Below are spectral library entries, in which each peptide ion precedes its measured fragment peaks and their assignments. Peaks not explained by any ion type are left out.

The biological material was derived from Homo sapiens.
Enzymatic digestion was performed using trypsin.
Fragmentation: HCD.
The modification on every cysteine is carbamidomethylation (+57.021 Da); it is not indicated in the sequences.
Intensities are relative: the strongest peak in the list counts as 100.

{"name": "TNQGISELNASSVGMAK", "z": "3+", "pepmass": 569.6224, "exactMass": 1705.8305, "m_z": [129.104, 130.088, 147.114, 158.094, 186.089, 199.073, 200.141, 216.100, 217.084, 218.152, 228.136, 243.112, 299.174, 344.161, 349.194, 384.154, 401.183, 406.216, 444.211, 497.239, 505.286, 514.268, 592.319, 679.352, 712.331, 713.321, 730.342, 750.388, 826.410, 847.413, 864.434], "rel_int": [17, 10, 14, 13, 15, 20, 10, 26, 32, 35, 22, 10, 15, 11, 12, 18, 17, 68, 11, 20, 32, 26, 65, 100, 13, 20, 12, 57, 10, 13, 42], "annotation": ["y1-H2O+", "y1-NH3+", "y1+", "QG-CO internal", "QG internal", "b2-NH3+", "y2-H2O+", "b2+", "SE internal", "y2+", "LN internal", "NQ internal", "QGI internal", "b3+", "y3+", "b4-NH3+", "b4+", "y4+", "SELN internal", "b5-NH3+", "y5+", "b5+", "y6+", "y7+", "b7-H2O+", "b7-NH3+", "b7+", "y8+", "b8-NH3+", "y9-NH3+", "y9+"]}
Posterior probability: 0.99

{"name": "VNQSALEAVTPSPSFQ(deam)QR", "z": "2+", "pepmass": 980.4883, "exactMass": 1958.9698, "m_z": [303.179, 429.210, 500.246, 763.375, 813.407, 912.479, 947.455, 1013.522, 1031.483, 1048.506, 1147.578, 1218.606, 1329.638, 1347.660, 1460.728, 1531.772, 1618.816], "rel_int": [4, 4, 6, 8, 12, 15, 100, 6, 6, 95, 47, 57, 6, 38, 27, 6, 8], "annotation": ["y2+", "b4+", "b5+", "y6+", "b8+", "b9+", "y8+", "b10+", "y9-NH3+", "y9+", "y10+", "y11+", "y12-H2O+", "y12+", "y13+", "y14+", "y15+"]}
Posterior probability: 0.85
Runners-up: VNQSALEAVTPSPSFQQ(deam)R 0.15